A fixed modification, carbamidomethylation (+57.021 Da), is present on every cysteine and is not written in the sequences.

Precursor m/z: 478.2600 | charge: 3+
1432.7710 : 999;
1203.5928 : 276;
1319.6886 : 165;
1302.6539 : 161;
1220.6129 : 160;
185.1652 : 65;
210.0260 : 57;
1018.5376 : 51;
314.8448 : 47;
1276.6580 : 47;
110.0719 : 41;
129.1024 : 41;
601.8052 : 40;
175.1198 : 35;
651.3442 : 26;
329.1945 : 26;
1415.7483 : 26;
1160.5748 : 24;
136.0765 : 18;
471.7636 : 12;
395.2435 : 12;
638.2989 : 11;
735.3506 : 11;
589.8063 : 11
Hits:
- IVYDRETQRPR, 99%
Elemental formula: C61H101N21O19
Monoisotopic mass: 1431.7583 Da
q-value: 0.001
Protein match: RNA recognition motif domain containing protein (ACA1_073360, L8HEN3)
Position in protein: 314-324
Organism: Acanthamoeba castellanii
Stretches of unproven order: Y3-D4, R5-E6, T7-P10
Peak annotations:
1432.7710 : 999 [precursor];
1203.5928 : 276 [y9-NH3];
1319.6886 : 165 [y10];
1302.6539 : 161 [y10-NH3];
1220.6129 : 160 [y9];
185.1652 : 65 [a2];
210.0260 : 57 [?];
1018.5376 : 51 [?];
314.8448 : 47 [?];
1276.6580 : 47 [?];
110.0719 : 41 [?];
129.1024 : 41 [?];
601.8052 : 40 [y9-H2O(2+)];
175.1198 : 35 [y1];
651.3442 : 26 [y10-H2O(2+)];
329.1945 : 26 [y5(2+)];
1415.7483 : 26 [?];
1160.5748 : 24 [?];
136.0765 : 18 [immonium Y];
471.7636 : 12 [y7(2+)];
395.2435 : 12 [?];
638.2989 : 11 [?];
735.3506 : 11 [?];
589.8063 : 11 [?]

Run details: The specimen is from Acanthamoeba castellanii str. Neff. Conditions of this sample: strain: Neff; material: purified mature cyst walls. Proteolytic enzyme: trypsin.